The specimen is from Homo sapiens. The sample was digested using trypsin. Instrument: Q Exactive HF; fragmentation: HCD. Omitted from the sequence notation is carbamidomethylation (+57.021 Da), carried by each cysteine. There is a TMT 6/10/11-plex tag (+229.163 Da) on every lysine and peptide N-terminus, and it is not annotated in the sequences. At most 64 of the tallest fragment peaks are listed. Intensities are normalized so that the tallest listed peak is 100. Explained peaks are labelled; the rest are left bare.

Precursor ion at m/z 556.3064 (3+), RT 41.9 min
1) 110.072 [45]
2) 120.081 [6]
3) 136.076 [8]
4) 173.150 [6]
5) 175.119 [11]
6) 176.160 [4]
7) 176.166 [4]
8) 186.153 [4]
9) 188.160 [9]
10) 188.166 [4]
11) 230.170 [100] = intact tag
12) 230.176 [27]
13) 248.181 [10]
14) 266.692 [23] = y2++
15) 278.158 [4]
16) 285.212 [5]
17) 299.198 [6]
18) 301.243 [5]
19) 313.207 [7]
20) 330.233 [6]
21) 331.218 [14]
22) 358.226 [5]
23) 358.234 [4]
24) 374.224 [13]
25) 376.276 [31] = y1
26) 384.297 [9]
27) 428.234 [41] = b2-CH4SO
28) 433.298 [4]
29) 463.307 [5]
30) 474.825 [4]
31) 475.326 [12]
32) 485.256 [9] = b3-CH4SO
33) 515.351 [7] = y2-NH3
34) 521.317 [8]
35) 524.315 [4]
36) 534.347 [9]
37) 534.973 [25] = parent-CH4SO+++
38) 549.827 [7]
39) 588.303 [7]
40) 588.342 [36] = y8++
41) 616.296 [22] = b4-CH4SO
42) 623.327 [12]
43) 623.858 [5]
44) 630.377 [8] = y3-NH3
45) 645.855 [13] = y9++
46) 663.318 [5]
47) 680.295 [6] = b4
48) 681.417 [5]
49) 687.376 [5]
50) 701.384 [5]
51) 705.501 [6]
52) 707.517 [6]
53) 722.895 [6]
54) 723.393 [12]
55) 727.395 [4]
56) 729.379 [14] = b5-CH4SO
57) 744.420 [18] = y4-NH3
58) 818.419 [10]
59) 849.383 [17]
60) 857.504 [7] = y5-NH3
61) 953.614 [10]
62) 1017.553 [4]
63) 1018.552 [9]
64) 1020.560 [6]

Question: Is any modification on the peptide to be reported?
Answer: Yes, record oxidation on M1 and deamidation on N2.

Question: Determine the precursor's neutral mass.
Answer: 1665.897 Da, found by subtracting 1.00728 from the m/z and multiplying the difference by 3.

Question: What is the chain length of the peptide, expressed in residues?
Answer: It has 10 residues.

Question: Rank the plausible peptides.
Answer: M(ox)N(deam)GMLLNDRK (prob. 98%)

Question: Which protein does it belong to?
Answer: Polyadenylate-binding protein 1 (PABPC1, P11940), residues 158 to 167; the same sequence is also encoded elsewhere (other genes: 2).

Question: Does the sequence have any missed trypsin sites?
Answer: Yes; the enzyme missed 1, after R9.

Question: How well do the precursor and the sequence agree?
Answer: By calculation the m/z is 556.3055, which means an error of +1.5 ppm.